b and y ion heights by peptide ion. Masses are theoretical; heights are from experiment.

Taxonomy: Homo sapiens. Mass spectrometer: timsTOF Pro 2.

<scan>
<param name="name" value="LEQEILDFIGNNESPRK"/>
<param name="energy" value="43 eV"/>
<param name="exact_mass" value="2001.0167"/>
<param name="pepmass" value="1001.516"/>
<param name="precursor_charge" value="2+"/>
<mz_array>500.235 371.193 841.430 613.319 844.427 1602.765 1276.628 1014.533 1631.839</mz_array>
<intensity_array>100 68 56 53 44 37 31 29 23</intensity_array>
<assignment>"b4" "b3" "b7" "b5" "y7" "b14" "y11" "y9" "y14"</assignment>
</scan>

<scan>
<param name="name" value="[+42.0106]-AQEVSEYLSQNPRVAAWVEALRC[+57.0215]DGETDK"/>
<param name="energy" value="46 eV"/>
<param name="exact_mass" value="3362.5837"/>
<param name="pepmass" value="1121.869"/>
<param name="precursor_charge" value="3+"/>
<mz_array>371.156 549.251 1392.642 470.225 849.362 1201.579 986.482</mz_array>
<intensity_array>100 81 55 51 48 40 38</intensity_array>
<assignment>"b3" "y5" "y12" "b4" "b7" "y21++" "b17++"</assignment>
</scan>

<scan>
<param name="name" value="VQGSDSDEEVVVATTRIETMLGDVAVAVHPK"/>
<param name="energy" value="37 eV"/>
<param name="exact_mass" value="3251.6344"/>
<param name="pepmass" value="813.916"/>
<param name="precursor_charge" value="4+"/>
<mz_array>721.436 574.247 1008.990 551.330 480.293 487.215 733.887 1054.580 1005.046 496.780 969.527 1159.563 650.398 468.269 1074.510 1302.129 820.504 689.274 372.188 1145.496 1266.610 818.316 381.224 992.552 1153.649 410.756 1218.170 1104.115 947.359 958.466 919.004 790.429 1282.691 1105.636 553.322 1217.076 1244.564 1046.427 935.531</mz_array>
<intensity_array>100 57 43 41 40 39 36 35 32 32 30 30 29 29 27 27 26 25 25 24 24 24 23 21 21 21 20 20 19 19 18 17 17 16 16 16 11 11 2</intensity_array>
<assignment>"y7" "b6" "b19++" "y5" "y4" "b5" "y14++" "y20++" "y19++" "y10++" "y18++" "b22++" "y6" "y9++" "b20++" "b25++" "y8" "b7" "b4" "b11" "b24++" "b8" "y3" "y10" "y22++" "y8++" "y23++" "y21++" "b9" "b18++" "y17++" "y15++" "y24++" "y11" "y11++" "b23++" "b12" "b10" "y9"</assignment>
</scan>

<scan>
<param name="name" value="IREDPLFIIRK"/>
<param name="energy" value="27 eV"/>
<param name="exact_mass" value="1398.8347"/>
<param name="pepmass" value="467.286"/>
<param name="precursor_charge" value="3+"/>
<mz_array>676.450 611.315 514.262 529.382 724.399 443.797 627.372 338.729 436.237 416.298 871.467 306.161 399.235 501.311 984.551 789.535 886.587</mz_array>
<intensity_array>100 60 59 48 43 37 25 23 19 17 17 14 13 12 11 11 10</intensity_array>
<assignment>"y5" "b5" "b4" "y4" "b6" "y7++" "b10++" "y5++" "b7++" "y3" "b7" "b5++" "b3" "y8++" "b8" "y6" "y7"</assignment>
</scan>

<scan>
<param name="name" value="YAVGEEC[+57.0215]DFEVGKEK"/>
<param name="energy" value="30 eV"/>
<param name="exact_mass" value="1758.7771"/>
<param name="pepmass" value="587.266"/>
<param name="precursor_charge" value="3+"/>
<mz_array>713.811 763.346 620.779 689.383 836.451 276.155 461.272 685.301 560.340 520.240 924.340 235.108 809.313 556.258 1240.551 404.250 334.176 649.283 1111.509 951.478 418.729 1071.409 1426.615 798.864</mz_array>
<intensity_array>100 87 60 46 39 37 37 32 30 29 28 28 28 26 25 23 20 19 19 18 16 13 11 5</intensity_array>
<assignment>"y12++" "y13++" "y10++" "y6" "y7" "y2" "y4" "y11++" "y5" "b5" "b8" "b2" "b7" "y9++" "y10" "y3" "b3" "b6" "y9" "y8" "y7++" "b9" "y12" "y14++"</assignment>
</scan>

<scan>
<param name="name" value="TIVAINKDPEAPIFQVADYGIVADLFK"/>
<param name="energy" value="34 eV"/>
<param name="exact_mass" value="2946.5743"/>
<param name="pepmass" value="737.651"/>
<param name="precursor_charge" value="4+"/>
<mz_array>692.398 407.265 1047.051 868.983 819.448 606.319 862.503 755.419 625.343 898.485 805.482 1140.594 522.292 1152.626 855.493 294.181 740.466 1211.631 593.329 1025.567 1081.589 1310.699 1362.763</mz_array>
<intensity_array>100 88 85 84 75 73 70 65 63 61 54 51 50 48 43 42 39 39 32 30 26 15 8</intensity_array>
<assignment>"y6" "y3" "y19++" "b16++" "b15++" "y11++" "y8" "b14++" "b12++" "y16++" "y7" "y10" "y4" "b11" "b8" "y2" "b7" "y11" "y5" "y9" "b10" "y12" "b13"</assignment>
</scan>

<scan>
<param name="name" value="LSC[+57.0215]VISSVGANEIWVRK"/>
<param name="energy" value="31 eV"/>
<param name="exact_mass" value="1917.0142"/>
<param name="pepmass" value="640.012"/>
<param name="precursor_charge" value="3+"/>
<mz_array>902.972 673.365 859.456 729.907 361.154 536.799 573.307 629.849 779.441 974.498 402.282 701.446 303.214 460.222 586.333 1072.590 830.488 1171.658 588.362 903.460 944.531 1258.690 1088.541 1345.722 1015.568</mz_array>
<intensity_array>100 59 47 42 34 32 30 30 24 23 21 21 20 20 19 18 16 15 13 12 12 12 11 11 10</intensity_array>
<assignment>"y16++" "y12++" "y15++" "y13++" "b3" "y9++" "b5" "y11++" "y14++" "b10" "y3" "y5" "y2" "b4" "y10++" "y9" "y6" "y10" "y4" "b9" "y7" "y11" "b11" "y12" "y8"</assignment>
</scan>

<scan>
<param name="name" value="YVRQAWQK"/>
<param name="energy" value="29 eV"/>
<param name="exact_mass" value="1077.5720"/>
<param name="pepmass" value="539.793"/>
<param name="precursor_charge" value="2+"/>
<mz_array>804.415 618.336 932.474 275.171 419.240 263.139 816.448 660.346 461.251 547.299 915.516</mz_array>
<intensity_array>100 70 55 28 19 16 15 14 14 12 8</intensity_array>
<assignment>"b6" "b5" "b7" "y2" "b3" "b2" "y6" "y5" "y3" "b4" "y7"</assignment>
</scan>